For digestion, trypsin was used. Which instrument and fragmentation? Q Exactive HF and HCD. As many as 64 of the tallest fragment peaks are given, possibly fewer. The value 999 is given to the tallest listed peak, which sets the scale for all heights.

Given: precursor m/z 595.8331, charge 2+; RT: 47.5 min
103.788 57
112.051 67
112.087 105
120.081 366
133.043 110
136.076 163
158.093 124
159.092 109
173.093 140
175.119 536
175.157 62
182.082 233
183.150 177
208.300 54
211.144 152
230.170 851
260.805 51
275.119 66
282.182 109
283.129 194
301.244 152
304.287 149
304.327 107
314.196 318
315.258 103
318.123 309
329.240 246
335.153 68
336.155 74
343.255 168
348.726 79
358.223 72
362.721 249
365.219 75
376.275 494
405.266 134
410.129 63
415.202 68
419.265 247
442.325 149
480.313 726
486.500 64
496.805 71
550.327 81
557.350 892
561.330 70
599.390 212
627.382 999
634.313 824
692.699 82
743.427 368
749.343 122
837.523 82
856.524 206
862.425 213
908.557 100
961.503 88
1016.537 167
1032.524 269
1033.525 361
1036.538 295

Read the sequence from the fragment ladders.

Neutral precursor mass: 1189.652 Da, from m/z 595.8331 at charge 2+.

y series, C-terminal end first, starting from the mass of water plus a proton (19.018):
y1 175.119: +156.101 = R
y2 335.153: +160.034 = C(+57.02)
y4 634.313: +299.160 = a gap that could be L/I + W
y5 749.343: +115.030 = D
y6 862.425: +113.082 = L/I
Delta (MH+ - last y): 328.23 = V with the terminal +229.16

The b series is read from the N-terminus and starts from a proton (1.007):
b1 329.240: +328.233 = V with the terminal +229.16
b2 442.325: +113.085 = L/I
b3 557.350: +115.025 = D
b4 743.427: +186.077 = W
b5 856.524: +113.097 = L/I
b6 1016.537: +160.013 = C(+57.02)
From the end of the b ladder to the whole peptide (MH+, less water): 156.11 = R

So the match is [TMT6plex]-VLDWIC[Carbamidomethyl]R, and its mass works out to 1189.648 Da. Telling L from I takes more than these masses.

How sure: confident, 99%
What each peak is: y1 = 175.119, y2 = 335.153, y4 = 634.313, y5 = 749.343, y6 = 862.425, b1 = 329.240, b2 = 442.325, b3 = 557.350, b4 = 743.427, b5 = 856.524, b6 = 1016.537, y1-NH3 = 158.093, y2-NH3 = 318.123, a1 = 301.244, int(LDW) = 415.202, R-NH3 immonium = 112.087, C(cam) immonium = 133.043, W immonium = 159.092, whole tag = 230.170